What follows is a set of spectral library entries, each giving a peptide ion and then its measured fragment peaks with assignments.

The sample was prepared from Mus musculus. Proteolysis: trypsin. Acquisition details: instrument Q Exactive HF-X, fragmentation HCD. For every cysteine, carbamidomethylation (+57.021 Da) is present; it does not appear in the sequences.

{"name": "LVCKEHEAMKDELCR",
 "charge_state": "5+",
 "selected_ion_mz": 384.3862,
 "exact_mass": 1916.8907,
 "peak_list": [[820.40, 114, "y6"], [709.31, 117, "y11++"], [692.30, 450, "y5"], [656.41, 161], [577.27, 232, "y4"], [576.26, 154, "y9++"], [569.25, 994, "y13+++"], [565.24, 163], [563.58, 363], [563.25, 310], [559.27, 211, "y4-H2O"], [555.23, 143, "internal CKEH"], [542.37, 117], [515.91, 297, "y12+++"], [511.74, 196, "y8++"], [510.24, 120], [476.22, 140, "y7++"], [452.21, 718], [451.96, 591], [448.23, 338, "y3"], [447.46, 175], [427.44, 299], [427.19, 269], [422.94, 127], [410.70, 177, "y6++"], [335.15, 879, "y2"], [318.12, 124, "y2-NH3"], [303.93, 116], [221.13, 137], [217.29, 130], [213.16, 114, "b2"], [185.17, 421, "a2"], [175.12, 302, "y1"], [136.08, 115], [133.04, 175, "immonium C(cam)"], [129.10, 1000], [120.08, 195], [117.10, 150], [110.07, 145, "immonium H"], [102.06, 215, "immonium E"]]}
Confidence: 99%